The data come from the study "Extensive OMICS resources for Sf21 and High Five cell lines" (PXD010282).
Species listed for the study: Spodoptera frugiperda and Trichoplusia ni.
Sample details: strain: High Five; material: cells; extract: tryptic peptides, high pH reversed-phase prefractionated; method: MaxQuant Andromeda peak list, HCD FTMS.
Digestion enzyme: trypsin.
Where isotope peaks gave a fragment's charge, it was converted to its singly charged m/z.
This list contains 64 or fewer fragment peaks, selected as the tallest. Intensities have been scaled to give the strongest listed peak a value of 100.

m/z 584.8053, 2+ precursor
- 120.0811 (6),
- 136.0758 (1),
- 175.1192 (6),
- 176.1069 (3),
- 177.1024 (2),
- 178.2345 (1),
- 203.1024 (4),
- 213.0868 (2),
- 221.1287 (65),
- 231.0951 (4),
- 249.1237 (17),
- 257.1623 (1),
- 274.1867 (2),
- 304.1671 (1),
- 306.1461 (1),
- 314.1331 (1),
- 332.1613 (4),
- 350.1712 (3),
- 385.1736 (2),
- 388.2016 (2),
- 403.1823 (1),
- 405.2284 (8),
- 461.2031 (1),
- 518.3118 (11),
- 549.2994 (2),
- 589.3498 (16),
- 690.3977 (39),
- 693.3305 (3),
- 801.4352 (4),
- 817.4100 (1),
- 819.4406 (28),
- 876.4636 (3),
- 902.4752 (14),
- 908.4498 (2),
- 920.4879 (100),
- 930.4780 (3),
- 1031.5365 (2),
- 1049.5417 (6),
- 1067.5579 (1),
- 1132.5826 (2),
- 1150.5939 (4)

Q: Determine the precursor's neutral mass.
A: Take the m/z, subtract 1.00728, multiply what remains by 2, and you get 1167.596 Da.

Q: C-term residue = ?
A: R = arginine.

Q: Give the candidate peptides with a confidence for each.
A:
1. TFTETAIMVR 99%

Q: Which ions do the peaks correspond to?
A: 120.0811 imm(F), 175.1192 y1, 221.1287 a2, 249.1237 b2, 257.1623 y2-NH3, 274.1867 y2, 332.1613 b3-H2O, 350.1712 b3, 388.2016 y3-NH3, 403.1823 internal TETA, 405.2284 y3, 461.2031 b4-H2O, 518.3118 y4, 589.3498 y5, 690.3977 y6, 801.4352 y7-H2O, 819.4406 y7, 902.4752 y8-H2O, 920.4879 y8, 1049.5417 y9-H2O, 1067.5579 y9

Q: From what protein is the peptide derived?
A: Small ribosomal subunit protein mS29 (LOC113496668, A0A7E5VUE2, Trichoplusia ni), residues 64 to 73.

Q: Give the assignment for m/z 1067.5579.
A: Ion: y9. m/z: 1067.5579. Corresponds to the last 9 residues (FTETAIMVR), charge 1+.

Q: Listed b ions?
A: b2 and b3.

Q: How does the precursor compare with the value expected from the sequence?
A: theoretical_mz=584.8052; error=+0.2 ppm.